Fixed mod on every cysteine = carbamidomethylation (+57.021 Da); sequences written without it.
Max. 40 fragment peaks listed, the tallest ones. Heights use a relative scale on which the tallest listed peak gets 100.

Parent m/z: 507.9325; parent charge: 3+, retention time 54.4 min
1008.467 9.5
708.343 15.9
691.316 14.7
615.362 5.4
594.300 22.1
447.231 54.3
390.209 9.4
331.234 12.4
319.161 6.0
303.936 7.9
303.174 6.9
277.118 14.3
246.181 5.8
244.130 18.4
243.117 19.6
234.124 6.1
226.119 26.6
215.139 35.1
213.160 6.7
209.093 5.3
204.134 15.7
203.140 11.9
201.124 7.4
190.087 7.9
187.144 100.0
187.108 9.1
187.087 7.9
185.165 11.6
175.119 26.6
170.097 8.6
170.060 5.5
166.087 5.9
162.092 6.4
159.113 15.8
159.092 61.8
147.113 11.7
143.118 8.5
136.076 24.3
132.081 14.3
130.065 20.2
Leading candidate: TLLSVGGWNFGSQR, 99%
Formula: C68H104N20O20
Calculated mass: 1520.7736 Da
Precursor mass error: +1.4 ppm
Bond coverage: 8 of 13
From protein: Chitinase-3-like protein 1 (CHI3L1, A0A3Q2LG11)
Protein positions: 96-109
Species: Equus caballus
Observed mass: 1520.776 Da
Peak annotations: 159.09 -> immonium W, 159.11 -> internal SV-CO, 175.12 -> y1, 187.11 -> internal SV, 187.14 -> a2, 201.12 -> internal LS, 215.14 -> b2, 226.12 -> internal SVG-H2O, 244.13 -> internal SVG, 303.17 -> y2, 390.21 -> y3, 447.23 -> y4, 594.30 -> y5, 691.32 -> y6-NH3, 708.34 -> y6, 1008.47 -> y9

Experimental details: The sample was prepared from Equus caballus. The sample: material: synovial fluid; health: osteochondrosis; extract: ProteoMiner low-abundance protein enrichment, on-bead tryptic digest. The proteins underwent trypsin digestion. Spectrometer: Q Exactive.